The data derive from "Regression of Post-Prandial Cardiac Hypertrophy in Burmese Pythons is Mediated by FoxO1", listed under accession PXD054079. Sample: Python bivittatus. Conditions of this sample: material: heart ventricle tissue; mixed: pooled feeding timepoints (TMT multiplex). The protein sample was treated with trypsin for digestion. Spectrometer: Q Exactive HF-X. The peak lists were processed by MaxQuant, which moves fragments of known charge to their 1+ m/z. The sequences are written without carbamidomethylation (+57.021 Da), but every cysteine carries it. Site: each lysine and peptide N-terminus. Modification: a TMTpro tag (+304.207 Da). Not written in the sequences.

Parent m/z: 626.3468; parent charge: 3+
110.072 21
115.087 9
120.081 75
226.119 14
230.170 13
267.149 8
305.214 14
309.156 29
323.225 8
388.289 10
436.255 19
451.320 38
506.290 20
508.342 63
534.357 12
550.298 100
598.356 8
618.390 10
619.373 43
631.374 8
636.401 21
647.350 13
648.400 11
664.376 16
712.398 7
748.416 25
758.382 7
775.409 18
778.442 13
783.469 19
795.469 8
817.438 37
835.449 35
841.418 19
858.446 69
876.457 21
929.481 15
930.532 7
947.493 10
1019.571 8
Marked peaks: 451.320 [y1 +K]; 508.342 [y2 +G]; 636.401 [y3 +Q]; 783.469 [y4 +F]; 930.532 [y5 +F]; 664.376 [y9^2]; 436.255 [b1 +M]; 550.298 [b2 +N]; 647.350 [b3 +P]; 775.409 [b4 +Q]; 876.457 [b5 +T]; 947.493 [b6 +A]; 618.390 [y3-H2O]; 619.373 [y3-NH3]; 758.382 [b4-NH3]; 858.446 [b5-H2O]; 929.481 [b6-H2O]; 226.119 [internal PQ]; 120.081 [F immonium]; 305.214 [intact tag]
Peptide candidates:
* MNPQTAFFQGK | very strong, 99%
Modifications: only the fixed ones
Molecular formula: C73[13C]14H135N17[15N]4O22S
Theoretical neutral mass: 1876.0162 Da
Precursor error: +1.2 ppm
Share of listed intensity explained: 66%
Bonds covered: 10 of 10
Species: Python bivittatus
Measured neutral mass: 1876.019 Da
Stretches of unproven order: none